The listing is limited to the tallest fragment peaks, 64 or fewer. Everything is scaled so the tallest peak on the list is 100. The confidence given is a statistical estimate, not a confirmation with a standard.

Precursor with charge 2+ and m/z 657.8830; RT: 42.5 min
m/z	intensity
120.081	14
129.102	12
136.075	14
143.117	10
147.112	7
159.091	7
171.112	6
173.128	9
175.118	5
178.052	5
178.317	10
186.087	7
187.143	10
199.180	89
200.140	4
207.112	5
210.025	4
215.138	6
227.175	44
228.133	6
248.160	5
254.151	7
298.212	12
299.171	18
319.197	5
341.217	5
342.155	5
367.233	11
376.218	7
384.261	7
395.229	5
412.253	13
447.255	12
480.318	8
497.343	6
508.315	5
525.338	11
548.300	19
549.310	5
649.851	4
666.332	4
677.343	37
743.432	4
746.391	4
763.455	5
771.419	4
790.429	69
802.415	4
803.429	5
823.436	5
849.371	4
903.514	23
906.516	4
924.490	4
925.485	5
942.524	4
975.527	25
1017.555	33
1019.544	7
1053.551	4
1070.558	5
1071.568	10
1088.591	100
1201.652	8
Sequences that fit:
- LIANLLETAGATK (very strong, 99%)
Chemical formula: C58H103N15O19; Error: -3.1 ppm; Bond coverage: 11 of 12; Observed mass: 1313.751 Da
Fragment ions:
y1 147.112
y2 248.160
y3 319.197
y4 376.218
y5 447.255
y6 548.300
y7 677.343
y8 790.429
y9 903.514
y10 1017.555
y11 1088.591
b2 227.175
b3 298.212
b4 412.253
b5 525.338
y1-H2O 129.102
y11-NH3 1071.568
b4-NH3 395.229
b5-NH3 508.315
a2 199.180
a4 384.261
a5 497.343
int. AN 186.087
int. NL-CO 200.140
int. NL 228.133
int. IAN 299.171
int. NLL 341.217

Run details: Protease used: trypsin. Run on LTQ Orbitrap Elite, fragmented with HCD.